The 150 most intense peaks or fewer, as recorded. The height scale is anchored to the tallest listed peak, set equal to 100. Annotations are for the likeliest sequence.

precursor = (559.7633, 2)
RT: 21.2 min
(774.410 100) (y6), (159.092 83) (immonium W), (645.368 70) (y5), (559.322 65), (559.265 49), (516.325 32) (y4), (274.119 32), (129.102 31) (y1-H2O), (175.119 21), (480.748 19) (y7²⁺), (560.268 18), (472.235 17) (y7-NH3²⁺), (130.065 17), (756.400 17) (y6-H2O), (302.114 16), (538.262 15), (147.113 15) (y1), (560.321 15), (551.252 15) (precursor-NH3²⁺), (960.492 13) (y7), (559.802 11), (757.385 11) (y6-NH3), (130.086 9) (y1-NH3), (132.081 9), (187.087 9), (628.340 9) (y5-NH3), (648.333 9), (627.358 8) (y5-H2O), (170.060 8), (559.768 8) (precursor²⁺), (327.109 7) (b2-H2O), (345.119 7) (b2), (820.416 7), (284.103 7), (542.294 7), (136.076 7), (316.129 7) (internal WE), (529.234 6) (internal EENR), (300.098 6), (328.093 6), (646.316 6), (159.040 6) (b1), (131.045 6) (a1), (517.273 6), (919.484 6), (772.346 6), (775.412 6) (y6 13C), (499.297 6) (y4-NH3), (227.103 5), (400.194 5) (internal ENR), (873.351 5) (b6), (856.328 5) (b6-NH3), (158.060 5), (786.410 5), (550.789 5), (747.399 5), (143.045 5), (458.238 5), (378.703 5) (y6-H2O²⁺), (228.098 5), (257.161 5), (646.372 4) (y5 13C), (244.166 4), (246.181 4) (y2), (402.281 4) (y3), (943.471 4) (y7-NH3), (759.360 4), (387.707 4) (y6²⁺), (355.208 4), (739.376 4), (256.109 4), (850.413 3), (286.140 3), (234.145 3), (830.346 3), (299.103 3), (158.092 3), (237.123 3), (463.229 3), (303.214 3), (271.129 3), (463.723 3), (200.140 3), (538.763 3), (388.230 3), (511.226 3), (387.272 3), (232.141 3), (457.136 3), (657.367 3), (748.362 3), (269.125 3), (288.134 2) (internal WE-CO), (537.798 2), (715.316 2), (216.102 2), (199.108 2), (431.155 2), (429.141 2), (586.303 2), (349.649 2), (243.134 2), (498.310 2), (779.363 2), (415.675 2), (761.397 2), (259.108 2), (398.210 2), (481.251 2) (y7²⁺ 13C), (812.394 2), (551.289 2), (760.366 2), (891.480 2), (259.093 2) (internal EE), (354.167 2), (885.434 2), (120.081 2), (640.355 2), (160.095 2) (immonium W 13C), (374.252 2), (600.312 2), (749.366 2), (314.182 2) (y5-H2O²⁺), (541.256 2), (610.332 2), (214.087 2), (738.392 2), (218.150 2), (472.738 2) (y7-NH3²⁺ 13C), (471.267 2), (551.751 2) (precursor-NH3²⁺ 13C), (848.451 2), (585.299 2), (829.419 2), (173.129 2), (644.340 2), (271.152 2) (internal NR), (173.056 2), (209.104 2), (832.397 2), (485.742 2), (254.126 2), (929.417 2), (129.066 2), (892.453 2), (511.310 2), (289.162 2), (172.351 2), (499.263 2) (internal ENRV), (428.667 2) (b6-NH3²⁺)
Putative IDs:
1. [Carbamyl]-DWEENRVK 0.99
PTMs: carbamylation on the N-terminus; Molecular formula: C47H71N15O17; Monoisotopic mass: 1117.5152 Da; Precursor error: -2.8 ppm; Share of listed intensity explained: 49%; Cleavages seen: 7 of 7; Protein match: Unconventional myosin-If (MYO1F, O00160); Position in protein: 595-602; Species: Homo sapiens; Order not fixed by the main ion series: none

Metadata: The sample under study is from Homo sapiens. Conditions of this sample: clinical group: histologically normal; time: adult; material: natural killer cells; extract: basic reversed-phase peptide fractionation; method: basic reversed-phase fractionation, LTQ Orbitrap Elite; fraction: 03. The protease here was trypsin. Fragmentation was carried out by HCD.